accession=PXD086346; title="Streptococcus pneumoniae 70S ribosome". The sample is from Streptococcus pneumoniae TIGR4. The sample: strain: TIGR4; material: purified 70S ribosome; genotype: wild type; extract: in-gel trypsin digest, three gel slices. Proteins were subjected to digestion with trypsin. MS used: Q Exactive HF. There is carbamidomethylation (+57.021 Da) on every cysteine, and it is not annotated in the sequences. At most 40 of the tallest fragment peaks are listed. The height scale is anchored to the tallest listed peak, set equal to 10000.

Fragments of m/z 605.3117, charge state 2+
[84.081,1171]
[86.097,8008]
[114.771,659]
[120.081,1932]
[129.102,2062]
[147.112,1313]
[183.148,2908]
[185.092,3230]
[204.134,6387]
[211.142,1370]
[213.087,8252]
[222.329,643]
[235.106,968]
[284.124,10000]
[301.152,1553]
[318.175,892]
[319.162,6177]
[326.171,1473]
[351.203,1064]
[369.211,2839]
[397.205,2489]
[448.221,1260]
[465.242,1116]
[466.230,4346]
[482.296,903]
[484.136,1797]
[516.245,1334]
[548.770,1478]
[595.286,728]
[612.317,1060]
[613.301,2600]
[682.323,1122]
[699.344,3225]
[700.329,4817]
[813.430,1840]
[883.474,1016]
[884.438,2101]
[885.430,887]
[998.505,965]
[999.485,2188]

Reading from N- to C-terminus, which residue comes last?
Lysine, written K.

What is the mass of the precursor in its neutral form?
(m/z − 1.00728) × 2 = 1208.609 Da.

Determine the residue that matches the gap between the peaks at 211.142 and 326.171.
It works out to 115.029, which fits aspartate (D) (residue mass 115.027).

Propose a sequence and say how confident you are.
1) LPDALSFFN(deam)GK (prob. 95%)

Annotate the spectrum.
147.112 [y1], 204.134 [y2], 319.162 [y3], 466.230 [y4], 613.301 [y5], 700.329 [y6], 813.430 [y7], 884.438 [y8], 999.485 [y9], 548.770 [y10++], 211.142 [b2], 326.171 [b3], 397.205 [b4], 129.102 [y1-H2O], 301.152 [y3-H2O], 448.221 [y4-H2O], 682.323 [y6-H2O], 183.148 [a2], 369.211 [a4], 185.092 [PD-CO internal], 213.087 [PD internal], 235.106 [SF internal], 284.124 [PDA internal], 84.081 [Imm-K-NH3], 86.097 [Imm-L/I], 120.081 [Imm-F]

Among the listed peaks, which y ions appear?
y1, y2, y3, y4, y5, y6, y7, y8, y9 and y10.

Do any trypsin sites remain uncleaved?
There are none.

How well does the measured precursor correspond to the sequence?
Taking 605.3111 as the calculated m/z, the error equals +0.9 ppm.

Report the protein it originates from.
PTS system glucose-specific EIICBA component (exp5, P35595), residues 172 to 182.